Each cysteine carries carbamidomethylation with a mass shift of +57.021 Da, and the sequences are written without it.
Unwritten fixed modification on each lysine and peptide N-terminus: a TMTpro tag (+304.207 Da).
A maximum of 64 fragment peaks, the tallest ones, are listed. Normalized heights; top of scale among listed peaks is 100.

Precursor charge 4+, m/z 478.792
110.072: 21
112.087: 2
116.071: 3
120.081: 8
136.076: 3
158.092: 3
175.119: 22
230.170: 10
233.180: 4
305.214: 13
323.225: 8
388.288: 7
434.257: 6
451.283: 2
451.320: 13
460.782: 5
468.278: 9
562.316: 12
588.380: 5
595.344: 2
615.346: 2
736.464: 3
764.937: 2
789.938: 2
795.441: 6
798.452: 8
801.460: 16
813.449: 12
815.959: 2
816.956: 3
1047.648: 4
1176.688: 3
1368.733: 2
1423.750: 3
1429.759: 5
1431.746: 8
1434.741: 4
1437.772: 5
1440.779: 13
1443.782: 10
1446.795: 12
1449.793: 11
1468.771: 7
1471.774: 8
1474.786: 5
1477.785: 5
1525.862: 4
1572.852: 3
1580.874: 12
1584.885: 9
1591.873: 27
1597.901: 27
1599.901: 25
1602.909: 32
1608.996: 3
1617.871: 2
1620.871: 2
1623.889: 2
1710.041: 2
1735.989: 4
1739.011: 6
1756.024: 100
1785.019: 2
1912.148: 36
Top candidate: YFKEKER
Posterior probability: 90%
Modifications: only the fixed ones
Elemental formula: C70[13C]21H145N15[15N]6O22
Calculated mass: 1911.1400 Da
Intensity explained: 18%
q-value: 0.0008
From protein: ATPase inhibitor, mitochondrial (ATP5IF1, A0A9F2WHK7)
Taxon: Python bivittatus
Order not fixed by the main ion series: none
Identified fragments: 112.087: immonium R-NH3; 120.081: immonium F; 136.076: immonium Y; 158.092: y1-NH3; 175.119: y1; 305.214: tag ion; 468.278: b1; 615.346: b2; 736.464: y3; 1047.648: b3; 1176.688: b4; 1608.996: b5; 1912.148: prec

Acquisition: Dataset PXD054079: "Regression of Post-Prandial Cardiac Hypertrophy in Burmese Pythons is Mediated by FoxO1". The specimen is from Python bivittatus. Sample conditions: material: heart ventricle tissue; mixed: pooled feeding timepoints (TMT multiplex). Proteolysis was carried out with trypsin. Spectrometer: Q Exactive HF-X. Multiply charged fragments may be listed at their singly charged m/z, since the data were charge-deconvoluted.